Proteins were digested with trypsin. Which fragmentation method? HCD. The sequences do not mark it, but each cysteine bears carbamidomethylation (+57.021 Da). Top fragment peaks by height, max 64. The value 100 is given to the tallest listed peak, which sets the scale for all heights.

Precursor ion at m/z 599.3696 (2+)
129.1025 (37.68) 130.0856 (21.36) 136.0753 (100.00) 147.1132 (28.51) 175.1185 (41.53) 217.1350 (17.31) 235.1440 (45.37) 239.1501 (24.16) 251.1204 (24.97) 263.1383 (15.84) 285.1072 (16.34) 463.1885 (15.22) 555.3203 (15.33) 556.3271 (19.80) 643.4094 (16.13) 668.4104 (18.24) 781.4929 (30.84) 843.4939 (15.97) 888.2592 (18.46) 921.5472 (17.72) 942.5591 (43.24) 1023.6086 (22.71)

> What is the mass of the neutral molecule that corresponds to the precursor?
Taking the proton mass 1.00728 off the m/z and then multiplying by 2 gives 1196.725 Da.

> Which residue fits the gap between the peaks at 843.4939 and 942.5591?
With a residue mass of 99.0684, valine (V) matches the gap of 99.0652.

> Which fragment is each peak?
y1: 175.1185
y5: 643.4094
y7: 843.4939
y8: 942.5591
b5: 555.3203
b6: 668.4104
b7: 781.4929
b9: 1023.6086
b2-NH3: 239.1501

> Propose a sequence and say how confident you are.
VRVAELLLER [0.99]

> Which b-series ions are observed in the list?
b5, b6, b7 and b9.